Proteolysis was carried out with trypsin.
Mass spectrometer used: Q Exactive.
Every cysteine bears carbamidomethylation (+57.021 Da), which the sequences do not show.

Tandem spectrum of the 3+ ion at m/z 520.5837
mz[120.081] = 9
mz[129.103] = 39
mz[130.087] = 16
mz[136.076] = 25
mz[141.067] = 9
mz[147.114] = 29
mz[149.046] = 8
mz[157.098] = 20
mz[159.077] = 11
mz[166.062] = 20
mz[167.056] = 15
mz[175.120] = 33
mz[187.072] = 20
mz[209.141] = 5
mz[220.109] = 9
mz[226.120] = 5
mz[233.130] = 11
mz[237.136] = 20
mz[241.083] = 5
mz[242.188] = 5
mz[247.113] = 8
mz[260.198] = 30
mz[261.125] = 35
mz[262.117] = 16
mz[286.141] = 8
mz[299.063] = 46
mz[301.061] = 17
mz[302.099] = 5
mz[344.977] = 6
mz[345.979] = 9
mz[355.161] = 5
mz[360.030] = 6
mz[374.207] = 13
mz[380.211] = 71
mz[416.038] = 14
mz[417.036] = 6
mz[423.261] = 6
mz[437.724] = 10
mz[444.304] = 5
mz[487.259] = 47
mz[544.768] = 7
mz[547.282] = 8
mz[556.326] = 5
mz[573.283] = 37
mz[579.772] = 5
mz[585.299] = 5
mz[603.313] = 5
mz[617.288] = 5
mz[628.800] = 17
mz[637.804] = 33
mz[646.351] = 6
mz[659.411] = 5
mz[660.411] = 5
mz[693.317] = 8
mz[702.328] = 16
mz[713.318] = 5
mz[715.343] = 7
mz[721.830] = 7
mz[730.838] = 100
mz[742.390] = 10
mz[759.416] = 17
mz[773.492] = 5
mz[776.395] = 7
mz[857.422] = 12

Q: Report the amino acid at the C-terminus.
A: Arginine (R)

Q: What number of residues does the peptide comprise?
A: 14 residues.

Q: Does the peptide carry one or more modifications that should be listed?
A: Modifications to report: none.

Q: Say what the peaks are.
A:
a2 129.10
b2 157.10
int GE-CO 159.08
y1 175.12
int GE 187.07
b3 286.14
int EGD 302.10
y6^2 380.21
y7^2 437.72
y3 444.30
y8^2 487.26
y9^2 544.77
y4-NH3 556.33
y10^2 573.28
y11-H2O^2 628.80
y11^2 637.80
b13^2 693.32
y12^2 702.33
y13-H2O^2 721.83
y13^2 730.84
y6-NH3 742.39
y6 759.42
y7-NH3 857.42

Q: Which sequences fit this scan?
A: VGEEGDVDGEEIRR
Posterior probability: 0.99
Close rivals: none in contention

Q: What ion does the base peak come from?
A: The ion y13^2 gives the peak at m/z 730.838; it corresponds to the last 13 residues (GEEGDVDGEEIRR), charge 2+.

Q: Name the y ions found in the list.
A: y1, y3, y6, y7, y8, y9, y10, y11, y12 and y13.